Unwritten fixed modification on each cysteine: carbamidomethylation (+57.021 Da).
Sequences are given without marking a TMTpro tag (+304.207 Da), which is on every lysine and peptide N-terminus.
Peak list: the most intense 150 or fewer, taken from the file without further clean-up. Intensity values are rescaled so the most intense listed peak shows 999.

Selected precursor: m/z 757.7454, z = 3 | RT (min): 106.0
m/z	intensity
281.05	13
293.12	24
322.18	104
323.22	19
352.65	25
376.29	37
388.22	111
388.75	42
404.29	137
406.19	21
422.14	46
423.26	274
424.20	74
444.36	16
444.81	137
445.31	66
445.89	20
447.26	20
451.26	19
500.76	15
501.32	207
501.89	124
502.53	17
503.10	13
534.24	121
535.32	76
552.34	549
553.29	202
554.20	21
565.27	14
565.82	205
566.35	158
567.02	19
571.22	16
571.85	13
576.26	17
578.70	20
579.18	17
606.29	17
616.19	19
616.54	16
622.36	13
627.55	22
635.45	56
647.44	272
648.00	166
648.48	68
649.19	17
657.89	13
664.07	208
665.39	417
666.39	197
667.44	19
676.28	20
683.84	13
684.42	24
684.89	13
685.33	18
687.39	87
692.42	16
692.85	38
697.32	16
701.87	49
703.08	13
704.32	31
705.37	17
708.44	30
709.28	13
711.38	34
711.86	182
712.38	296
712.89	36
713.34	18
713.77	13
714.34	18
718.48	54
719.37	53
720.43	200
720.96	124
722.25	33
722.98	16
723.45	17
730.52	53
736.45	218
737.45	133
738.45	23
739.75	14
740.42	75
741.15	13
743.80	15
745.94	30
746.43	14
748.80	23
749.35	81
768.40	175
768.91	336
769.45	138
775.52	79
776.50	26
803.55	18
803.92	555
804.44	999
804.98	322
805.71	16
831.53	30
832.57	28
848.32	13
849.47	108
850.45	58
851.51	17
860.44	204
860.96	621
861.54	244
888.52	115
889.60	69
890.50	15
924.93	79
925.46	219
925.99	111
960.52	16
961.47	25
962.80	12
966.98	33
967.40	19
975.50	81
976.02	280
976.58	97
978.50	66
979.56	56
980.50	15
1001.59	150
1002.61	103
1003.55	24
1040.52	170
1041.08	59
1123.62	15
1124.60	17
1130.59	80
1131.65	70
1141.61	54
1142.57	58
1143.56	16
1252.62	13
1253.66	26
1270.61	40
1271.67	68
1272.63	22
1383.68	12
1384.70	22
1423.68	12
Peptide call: AAEQALIEYEIALETFR
Certainty: 99%
Other possibilities: none in contention
Mods: only the fixed ones
Chemical formula: C97[13C]7H164N22[15N]2O32
Theoretical neutral mass: 2270.2119 Da
Bonds covered: 13 of 16
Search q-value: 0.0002
Protein's organism: Streptomyces formicae
Observed mass: 2270.214 Da
Residues whose order the peaks leave open: A2-Q4, F16-R17
Explained peaks: 322.18 (y2), 423.26 (y3), 552.34 (y4), 665.39 (y5), 736.45 (y6), 849.47 (y7), 978.50 (y8), 1141.61 (y9), 1270.61 (y10), 749.35 (y12^2), 376.29 (b1), 704.32 (b4), 888.52 (b6), 1001.59 (b7), 1130.59 (b8), 565.82 (b8^2), 711.86 (b10^2), 768.91 (b11^2), 803.92 (b12^2), 860.96 (b13^2), 925.46 (b14^2), 976.02 (b15^2), 406.19 (y3-NH3), 534.24 (y4-H2O), 718.48 (y6-H2O), 831.53 (y7-H2O), 687.39 (b4-NH3), 647.44 (b9^2 or y5-H2O), 424.20 (y3 13C), 553.29 (y4 13C), 666.39 (y5 13C), 705.37 (b4 13C), 737.45 (y6 13C), 850.45 (y7 13C), 889.60 (b6 13C), 1002.61 (b7 13C), 1131.65 (b8 13C)

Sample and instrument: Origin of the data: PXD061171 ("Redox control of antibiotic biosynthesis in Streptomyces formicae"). The biological source of the sample is Streptomyces formicae. The sample: material: whole-cell biomass; medium: SFM agar; time: 5 days growth. Digest: trypsin. Mass spectrometer Orbitrap Eclipse, fragmentation CID. MS2 resolution: low (0.5 m/z tolerance).